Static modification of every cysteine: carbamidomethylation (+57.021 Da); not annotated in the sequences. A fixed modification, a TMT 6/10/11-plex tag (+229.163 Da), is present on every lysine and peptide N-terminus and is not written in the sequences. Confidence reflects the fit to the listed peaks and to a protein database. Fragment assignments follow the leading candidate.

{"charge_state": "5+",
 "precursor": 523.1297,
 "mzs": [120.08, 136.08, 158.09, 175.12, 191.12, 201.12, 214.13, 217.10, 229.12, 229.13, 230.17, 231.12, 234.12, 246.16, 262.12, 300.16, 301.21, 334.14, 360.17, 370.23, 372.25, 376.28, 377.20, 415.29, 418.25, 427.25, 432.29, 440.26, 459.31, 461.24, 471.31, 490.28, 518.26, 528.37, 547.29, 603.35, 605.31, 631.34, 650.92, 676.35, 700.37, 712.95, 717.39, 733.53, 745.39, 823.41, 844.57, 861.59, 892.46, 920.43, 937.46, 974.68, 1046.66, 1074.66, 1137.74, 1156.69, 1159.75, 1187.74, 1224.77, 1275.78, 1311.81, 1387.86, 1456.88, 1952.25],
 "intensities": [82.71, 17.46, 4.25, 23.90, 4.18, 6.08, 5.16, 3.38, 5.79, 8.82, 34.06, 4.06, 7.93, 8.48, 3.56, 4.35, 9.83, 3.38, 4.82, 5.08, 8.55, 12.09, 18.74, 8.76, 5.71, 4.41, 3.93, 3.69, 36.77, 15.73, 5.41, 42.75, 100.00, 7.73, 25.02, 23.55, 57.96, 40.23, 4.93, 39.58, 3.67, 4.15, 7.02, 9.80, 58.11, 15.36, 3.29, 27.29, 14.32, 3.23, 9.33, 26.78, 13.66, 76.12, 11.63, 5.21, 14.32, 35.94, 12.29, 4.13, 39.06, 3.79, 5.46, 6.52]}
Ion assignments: 1074.66 is b6; 1311.81 is y7; 1187.74 is b7; 230.17 is intact tag; 861.59 is y3; 974.68 is y4; 547.29 is b3; 136.08 is immonium Y; 1159.75 is a7; 1046.66 is a6; 1224.77 is y6; 376.28 is y1; 1137.74 is y5; 733.53 is y2; 528.37 is internal-IGK; 717.39 is b5; 1952.25 is y11; 418.25 is b2; 1456.88 is b10-H2O; 650.92 is b8++; 300.16 is internal-EIG; 712.95 is y8++; 1387.86 is b9; 844.57 is y3-NH3
Peptide: STEIGKLLSSYLQKK
Assignment confidence: 99%
Elemental formula: C108[13C]16H211N23[15N]4O32 | Precursor error: -0.4 ppm | Intensity explained: 36% | Bonds covered: 13 of 14 | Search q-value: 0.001 | Protein: Thymidylate kinase (DTYMK, P23919) | Location: 46-60 | Neutral mass: 2610.612 Da | Order taken from the database: S1-T2

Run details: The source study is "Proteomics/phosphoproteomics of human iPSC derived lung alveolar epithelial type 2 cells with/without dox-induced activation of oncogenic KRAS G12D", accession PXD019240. The sample analysed here came from Homo sapiens. The sample: strain: iPSC line with NKX2-1 GFP and SFTPC tdTomato reporters; material: iPSC-derived alveolar epithelial type 2 cells; genotype: doxycycline-inducible KRAS G12D in AAVS1; extract: whole proteome; tmt mix: doxycycline vs vehicle. Proteins were digested with trypsin. The instrument used was Q Exactive HF-X. Charge deconvolution was applied to those fragments whose charge was readable.